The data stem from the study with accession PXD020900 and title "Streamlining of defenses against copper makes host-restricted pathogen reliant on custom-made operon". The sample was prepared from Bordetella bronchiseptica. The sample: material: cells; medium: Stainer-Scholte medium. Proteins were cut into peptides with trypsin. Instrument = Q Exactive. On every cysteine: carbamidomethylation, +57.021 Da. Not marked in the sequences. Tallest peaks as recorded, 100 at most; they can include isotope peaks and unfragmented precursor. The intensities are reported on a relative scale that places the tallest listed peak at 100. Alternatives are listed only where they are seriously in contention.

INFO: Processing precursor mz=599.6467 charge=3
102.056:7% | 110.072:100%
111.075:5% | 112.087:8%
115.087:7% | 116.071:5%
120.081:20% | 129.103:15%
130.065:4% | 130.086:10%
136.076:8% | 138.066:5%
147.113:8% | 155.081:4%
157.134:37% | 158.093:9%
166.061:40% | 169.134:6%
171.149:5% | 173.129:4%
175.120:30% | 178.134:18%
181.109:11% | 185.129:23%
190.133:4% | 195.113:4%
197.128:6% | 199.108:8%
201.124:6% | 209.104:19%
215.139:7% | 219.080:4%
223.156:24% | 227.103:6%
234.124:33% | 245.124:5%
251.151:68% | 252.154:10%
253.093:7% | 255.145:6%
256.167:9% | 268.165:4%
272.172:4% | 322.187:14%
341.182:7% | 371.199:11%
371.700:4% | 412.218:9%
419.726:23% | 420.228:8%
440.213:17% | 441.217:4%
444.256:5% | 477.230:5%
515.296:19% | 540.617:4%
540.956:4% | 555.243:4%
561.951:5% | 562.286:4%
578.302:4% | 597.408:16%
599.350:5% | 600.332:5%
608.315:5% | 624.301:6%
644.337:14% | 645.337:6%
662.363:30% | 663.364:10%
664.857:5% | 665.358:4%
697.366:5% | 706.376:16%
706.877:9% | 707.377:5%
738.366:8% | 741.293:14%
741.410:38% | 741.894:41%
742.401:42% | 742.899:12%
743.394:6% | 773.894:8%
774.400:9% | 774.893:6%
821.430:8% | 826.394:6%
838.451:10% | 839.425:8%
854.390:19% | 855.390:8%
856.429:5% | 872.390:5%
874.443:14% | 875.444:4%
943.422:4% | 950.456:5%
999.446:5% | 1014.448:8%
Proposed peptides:
1) LHAM[Oxidation]IANRPDWTLSR [0.99]
PTMs: oxidation on M4
Precursor mass error: +1.7 ppm
Explained intensity: 39%
Bond coverage: 8 of 14
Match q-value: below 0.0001
Protein: Isoleucine--tRNA ligase (ileS, Q7WKD5)
Protein positions: 465-479
Measured neutral mass: 1795.918 Da
Order not shown by the fragments: A6-R8, P9-D10, W11-S14
Matched peaks: 110.072 [immonium H], 111.075 [immonium H isotope], 112.087 [immonium R-NH3], 158.093 [y1-NH3], 175.120 [y1], 223.156 [a2], 245.124 [y2-NH3], 251.151 [b2], 252.154 [b2 isotope], 322.187 [b3], 561.951 [y14(3+)], 562.286 [y14(3+) isotope], 608.315 [y10(2+)], 662.363 [y5], 663.364 [y5 isotope], 664.857 [y11(2+)], 665.358 [y11(2+) isotope], 741.894 [y13-CH4SO(2+)], 742.401 [y13-CH4SO(2+) isotope], 742.899 [y13-CH4SO(2+) 2nd isotope], 743.394 [y13-CH4SO(2+) 3rd isotope], 773.894 [y13(2+)], 774.400 [y13(2+) isotope], 856.429 [y7-H2O], 874.443 [y7], 875.444 [y7 isotope]